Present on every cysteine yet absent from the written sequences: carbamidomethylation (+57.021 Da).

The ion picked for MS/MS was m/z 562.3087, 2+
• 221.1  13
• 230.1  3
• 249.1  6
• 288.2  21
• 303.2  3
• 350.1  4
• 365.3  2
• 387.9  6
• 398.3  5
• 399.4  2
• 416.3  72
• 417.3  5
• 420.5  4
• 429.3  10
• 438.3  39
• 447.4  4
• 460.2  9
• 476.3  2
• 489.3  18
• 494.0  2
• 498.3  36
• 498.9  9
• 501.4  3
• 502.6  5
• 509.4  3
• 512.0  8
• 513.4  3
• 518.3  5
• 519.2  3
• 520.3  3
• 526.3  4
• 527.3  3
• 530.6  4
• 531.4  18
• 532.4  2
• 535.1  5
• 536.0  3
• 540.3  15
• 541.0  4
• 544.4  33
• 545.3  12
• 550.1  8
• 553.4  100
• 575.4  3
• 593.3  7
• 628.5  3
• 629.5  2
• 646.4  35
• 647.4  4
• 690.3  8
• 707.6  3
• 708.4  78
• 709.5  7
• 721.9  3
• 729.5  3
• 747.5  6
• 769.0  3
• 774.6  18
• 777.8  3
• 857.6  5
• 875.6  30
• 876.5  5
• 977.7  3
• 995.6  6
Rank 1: TFTKDDIRK - firm
PTMs: none
Calculated monoisotopic mass: 1122.6033 Da
Precursor error: -0.4 ppm
Share of listed intensity explained: 70%
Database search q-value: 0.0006
Neutral mass: 1122.603 Da
What each peak is: 221.1 is a2, 288.2 is b5-H2O^2, 416.3 is y3, 417.3 is y3 13C, 429.3 is y7-H2O^2, 438.3 is y7^2, 460.2 is b4-H2O, 489.3 is b8^2, 512.0 is y8^2, 513.4 is y4-H2O, 531.4 is y4, 532.4 is y4 13C, 553.4 is precursor-H2O^2, 575.4 is b5-H2O, 593.3 is b5, 628.5 is y5-H2O, 646.4 is y5, 647.4 is y5 13C, 690.3 is b6-H2O, 708.4 is b6, 709.5 is b6 13C, 774.6 is y6, 857.6 is y7-H2O, 875.6 is y7, 876.5 is y7 13C, 977.7 is b8

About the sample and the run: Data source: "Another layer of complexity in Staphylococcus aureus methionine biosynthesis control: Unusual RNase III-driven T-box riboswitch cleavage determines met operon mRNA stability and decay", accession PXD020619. The sample was obtained from Staphylococcus aureus subsp. aureus str. Newman. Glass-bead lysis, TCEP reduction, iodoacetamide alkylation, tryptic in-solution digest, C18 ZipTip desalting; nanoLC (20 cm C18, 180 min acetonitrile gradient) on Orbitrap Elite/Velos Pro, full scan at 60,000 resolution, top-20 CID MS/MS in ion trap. For digestion, trypsin was used. For these spectra the fragmentation method was CID. MS2 resolution: low (0.5 m/z tolerance).